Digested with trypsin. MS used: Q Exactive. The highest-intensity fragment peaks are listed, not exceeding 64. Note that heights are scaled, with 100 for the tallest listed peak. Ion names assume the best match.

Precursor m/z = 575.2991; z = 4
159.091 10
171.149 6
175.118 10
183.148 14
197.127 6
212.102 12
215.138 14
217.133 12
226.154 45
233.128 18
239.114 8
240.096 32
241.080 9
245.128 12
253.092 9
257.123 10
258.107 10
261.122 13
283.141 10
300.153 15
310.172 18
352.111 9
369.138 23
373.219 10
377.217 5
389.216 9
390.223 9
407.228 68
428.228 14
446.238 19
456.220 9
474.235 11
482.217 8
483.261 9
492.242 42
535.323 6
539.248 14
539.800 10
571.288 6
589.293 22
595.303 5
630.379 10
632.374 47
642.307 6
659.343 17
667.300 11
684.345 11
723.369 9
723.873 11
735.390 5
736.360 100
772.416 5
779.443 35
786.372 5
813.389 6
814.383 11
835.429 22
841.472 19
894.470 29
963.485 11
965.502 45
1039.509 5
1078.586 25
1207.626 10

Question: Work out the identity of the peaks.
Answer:
y2 +YK 310.172
y3 +P 407.228
y4 +K 535.323
y5 +P 632.374
y6 +F 779.443
y6 2+ 390.223
y7 +D 894.470
y8 +A 965.502
y8 2+ 483.261
y9 +L 1078.586
y9 2+ 539.800
y10 +E 1207.626
b3 +KFT 377.217
b4 +D 492.242
b5 +P 589.293
b6 +F 736.360
b7 +V 835.429
b8 +Q 963.485
y3-H2O 389.216
y10-H2O 2+ 595.303
y11-H2O 2+ 659.343
y12-H2O 2+ 723.369
y12-NH3 2+ 723.873
b4-H2O 474.235
b5-H2O 571.288
PF-CO internal 217.133
PK internal 226.154
PY-CO internal 233.128
QE-H2O internal 240.096
PF internal 245.128
QQ internal 257.123
QE internal 258.107
PY internal 261.122
LAD internal 300.153
FPK internal 373.219

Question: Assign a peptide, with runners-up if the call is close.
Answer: KFTDPFVQQELADFPKPYK (confidence 99%)

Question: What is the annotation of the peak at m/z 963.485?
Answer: Assignment for m/z 963.485: b8, i.e. the first 8 residues (KFTDPFVQ), charge 1+.

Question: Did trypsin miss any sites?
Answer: missed=1; after K1.

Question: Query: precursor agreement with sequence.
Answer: A theoretical m/z of 575.3006 puts the error at -2.6 ppm.